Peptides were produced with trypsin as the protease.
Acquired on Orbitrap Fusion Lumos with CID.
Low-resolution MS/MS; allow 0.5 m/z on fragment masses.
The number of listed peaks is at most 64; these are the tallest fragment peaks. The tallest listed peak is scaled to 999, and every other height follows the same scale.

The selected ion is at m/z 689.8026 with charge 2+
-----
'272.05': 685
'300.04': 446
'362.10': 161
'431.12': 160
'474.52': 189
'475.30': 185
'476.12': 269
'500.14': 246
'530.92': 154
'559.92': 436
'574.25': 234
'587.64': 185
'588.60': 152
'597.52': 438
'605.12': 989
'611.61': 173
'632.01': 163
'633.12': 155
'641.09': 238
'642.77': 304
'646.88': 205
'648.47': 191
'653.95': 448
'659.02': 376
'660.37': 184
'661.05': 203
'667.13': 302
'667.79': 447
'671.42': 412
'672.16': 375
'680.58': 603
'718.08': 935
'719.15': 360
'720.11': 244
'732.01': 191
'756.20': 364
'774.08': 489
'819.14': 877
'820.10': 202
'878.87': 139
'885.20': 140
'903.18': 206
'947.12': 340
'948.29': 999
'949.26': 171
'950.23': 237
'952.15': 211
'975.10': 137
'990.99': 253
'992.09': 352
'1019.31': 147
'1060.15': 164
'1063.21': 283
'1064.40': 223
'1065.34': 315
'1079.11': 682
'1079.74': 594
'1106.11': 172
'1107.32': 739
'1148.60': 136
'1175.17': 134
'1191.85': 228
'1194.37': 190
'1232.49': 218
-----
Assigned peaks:
  362.10 y4
  476.12 y5
  605.12 y6
  718.08 y7
  819.14 y8
  948.29 y9
  474.52 y9++
  1079.11 y10
  653.95 y11++
  300.04 b2
  431.12 b3
  559.92 b4
  661.05 b5
  774.08 b6
  903.18 b7
  1175.17 b10
  885.20 b7-H2O
  272.05 a2
  680.58 parent-H2O++
  719.15 y7 isotope
  820.10 y8 isotope
  949.26 y9 isotope
Proposed peptides:
* AC[+125.0477]METLENGTGK (0.99)
Theoretical neutral mass: 1377.5905 Da | Mass error: +0.1 ppm | Intensity explained: 47% | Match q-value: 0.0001 | Order not shown by the fragments: G9-T10, G11-K12